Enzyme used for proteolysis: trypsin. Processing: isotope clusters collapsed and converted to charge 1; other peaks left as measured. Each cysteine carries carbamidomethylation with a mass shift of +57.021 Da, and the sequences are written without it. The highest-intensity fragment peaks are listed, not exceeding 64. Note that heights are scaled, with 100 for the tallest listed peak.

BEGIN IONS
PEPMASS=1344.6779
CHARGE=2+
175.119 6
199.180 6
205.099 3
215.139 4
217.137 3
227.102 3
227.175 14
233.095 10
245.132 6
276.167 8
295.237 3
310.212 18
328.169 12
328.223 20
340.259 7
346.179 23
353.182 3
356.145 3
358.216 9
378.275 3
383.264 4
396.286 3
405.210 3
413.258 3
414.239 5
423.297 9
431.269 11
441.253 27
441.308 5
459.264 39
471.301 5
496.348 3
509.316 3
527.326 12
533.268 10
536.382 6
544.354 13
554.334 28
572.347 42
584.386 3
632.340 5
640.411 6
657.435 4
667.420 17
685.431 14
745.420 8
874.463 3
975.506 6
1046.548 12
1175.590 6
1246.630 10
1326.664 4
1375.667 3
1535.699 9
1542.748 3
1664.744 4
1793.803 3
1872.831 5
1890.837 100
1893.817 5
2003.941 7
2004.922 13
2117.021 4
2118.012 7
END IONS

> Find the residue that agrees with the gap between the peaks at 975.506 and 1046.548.
Gap of 71.042 observed, consistent with residue mass 71.037 for alanine (A).

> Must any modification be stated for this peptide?
Modifications to report: none.

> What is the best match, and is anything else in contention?
1. LLTMIILPEECEAEATELVQETR [99%]

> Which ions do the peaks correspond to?
y1 175.119; y2 276.167; y3 405.210; y4 533.268; y5 632.340; y6 745.420; y7 874.463; y8 975.506; y9 1046.548; y10 1175.590; y11 1246.630; y12 1375.667; y13 1535.699; y14 1664.744; y16 1890.837; y18 2117.021; b2 227.175; b3 328.223; b4 459.264; b5 572.347; b6 685.431; y16-18 1872.831; b3-18 310.212; b4-18 441.253; b5-18 554.334; b6-18 667.420; a2 199.180; a4 431.269; a5 544.354; a6 657.435; internal TM-28 205.099; internal LT 215.139; internal MI-28 217.137; internal PE 227.102; internal TM 233.095; internal MI 245.132; internal LTM-18 328.169; internal IIL 340.259; internal LTM 346.179; internal PEE 356.145; internal MII 358.216; internal MIIL 471.301; y18 iso1 2118.012

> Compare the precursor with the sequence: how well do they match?
Taking 1344.6772 as the calculated m/z, the error equals +0.5 ppm.

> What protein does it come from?
protein-synthesizing GTPase (SFRICE_001666, A0A2H1VHL5, Spodoptera frugiperda), residues 140 to 162; the same sequence is also encoded elsewhere (other genes: 1).

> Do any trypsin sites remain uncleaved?
It has none.